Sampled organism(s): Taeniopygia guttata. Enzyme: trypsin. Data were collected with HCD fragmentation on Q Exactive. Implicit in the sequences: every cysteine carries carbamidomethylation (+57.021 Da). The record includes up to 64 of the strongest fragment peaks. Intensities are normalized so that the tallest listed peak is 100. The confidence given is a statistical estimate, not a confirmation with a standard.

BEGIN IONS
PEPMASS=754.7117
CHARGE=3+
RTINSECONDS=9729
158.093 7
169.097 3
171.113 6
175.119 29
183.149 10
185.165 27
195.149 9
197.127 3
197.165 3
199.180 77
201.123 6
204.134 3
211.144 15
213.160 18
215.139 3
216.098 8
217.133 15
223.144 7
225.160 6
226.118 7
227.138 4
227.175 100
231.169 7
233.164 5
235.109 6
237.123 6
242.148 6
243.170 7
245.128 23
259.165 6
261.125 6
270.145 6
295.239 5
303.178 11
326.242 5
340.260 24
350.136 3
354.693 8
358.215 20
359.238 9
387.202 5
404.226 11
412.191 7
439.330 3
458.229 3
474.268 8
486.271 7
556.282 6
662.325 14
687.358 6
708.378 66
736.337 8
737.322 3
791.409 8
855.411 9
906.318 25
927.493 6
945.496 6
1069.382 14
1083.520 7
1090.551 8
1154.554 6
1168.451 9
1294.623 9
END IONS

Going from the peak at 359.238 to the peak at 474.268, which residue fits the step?
A difference of 115.030 is observed; it matches aspartate (D), residue mass 115.027.

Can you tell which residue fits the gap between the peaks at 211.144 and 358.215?
Gap: 147.071 | Match: phenylalanine (F) | Residue mass: 147.068

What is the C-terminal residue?
Arginine (R).

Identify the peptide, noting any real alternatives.
  IPFLQSGTTYADLM(ox)PHDLAR | 0.99

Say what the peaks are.
175.119 [y1], 359.238 [y3], 474.268 [y4], 708.378 [y6], 354.693 [y6++], 855.411 [y7], 1083.520 [y9], 1154.554 [y10], 211.144 [b2], 358.215 [b3], 945.496 [b9], 1294.623 [b12], 158.093 [y1-NH3], 791.409 [y7-CH4SO], 927.493 [b9-H2O], 1090.551 [b10-H2O], 183.149 [a2], 350.136 [int YAD], 486.271 [int PFLQ]

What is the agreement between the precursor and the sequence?
The m/z should be 754.7123 in theory, so the error is -0.8 ppm.

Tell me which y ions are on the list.
y1, y3, y4, y6, y7, y9 and y10.

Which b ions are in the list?
b2, b3, b9 and b12.

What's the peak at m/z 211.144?
m/z 211.144 represents b2, namely the first 2 residues (IP), charge 1+.